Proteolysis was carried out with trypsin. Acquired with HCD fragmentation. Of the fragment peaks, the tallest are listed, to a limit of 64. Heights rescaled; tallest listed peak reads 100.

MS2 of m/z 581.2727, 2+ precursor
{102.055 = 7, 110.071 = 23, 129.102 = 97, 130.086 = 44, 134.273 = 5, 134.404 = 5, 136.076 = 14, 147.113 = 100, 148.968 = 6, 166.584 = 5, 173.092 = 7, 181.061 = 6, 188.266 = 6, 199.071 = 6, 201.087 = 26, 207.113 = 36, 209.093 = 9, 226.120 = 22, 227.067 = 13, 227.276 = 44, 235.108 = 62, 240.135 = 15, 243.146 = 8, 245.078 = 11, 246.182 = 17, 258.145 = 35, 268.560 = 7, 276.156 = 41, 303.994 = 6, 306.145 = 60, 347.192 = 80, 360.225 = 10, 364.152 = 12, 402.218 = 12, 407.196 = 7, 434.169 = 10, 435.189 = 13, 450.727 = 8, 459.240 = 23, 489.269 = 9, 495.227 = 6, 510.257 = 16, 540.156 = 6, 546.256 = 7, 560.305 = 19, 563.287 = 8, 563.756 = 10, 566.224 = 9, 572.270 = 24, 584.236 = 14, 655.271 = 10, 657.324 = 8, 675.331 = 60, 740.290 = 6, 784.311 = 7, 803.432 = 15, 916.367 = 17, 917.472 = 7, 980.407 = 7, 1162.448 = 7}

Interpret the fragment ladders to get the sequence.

A neutral mass of 1160.531 Da follows from the precursor at m/z 581.2727 with charge 2+.

y-ion ladder, read starting at the C-terminus, from H2O plus a proton (19.018):
y1 147.113: +128.095 = K
y2 246.182: +99.069 = V
y3 360.225: +114.043 = N
y4 489.269: +129.044 = E
y5 560.305: +71.036 = A
y6 675.331: +115.026 = D
y7 803.432: +128.101 = K
y8 917.472: +114.040 = N
Delta mass, final y ion to intact peptide (MH+): 244.07 = a gap that fits D + E (order open)

b fragments, read from the N-terminus, starting with one proton (1.007):
b2 245.078: +244.071 = a gap that fits D + E, or M(+15.99) + P (order open)
b(n) 916.367: +671.289 = a gap of unknown composition
From the final b ion to the whole peptide (MH+ minus water): 227.16 = a gap that fits K + V (order open)

So far the sequence reads [gap 244.071]NKDAENVK, with masses in place of the unread parts.

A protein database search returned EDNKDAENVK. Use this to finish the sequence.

- ED: calculated 244.070, observed 244.071
Calculated mass 1160.531 Da; observed 1160.531 Da.

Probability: 0.99
Ion assignments:
- 102.055: a_1
- 129.102: y_1-H2O
- 130.086: y_1-NH3
- 147.113: y_1
- 227.067: b_2-H2O
- 245.078: b_2
- 246.182: y_2
- 360.225: y_3
- 402.218: y_7 2+
- 450.727: y_8-NH3 2+
- 459.240: y_8 2+
- 489.269: y_4
- 560.305: y_5
- 572.270: precursor-H2O 2+
- 584.236: b_5-H2O
- 655.271: b_6-H2O
- 657.324: y_6-H2O
- 675.331: y_6
- 784.311: b_7-H2O
- 803.432: y_7
- 916.367: b_8
- 917.472: y_8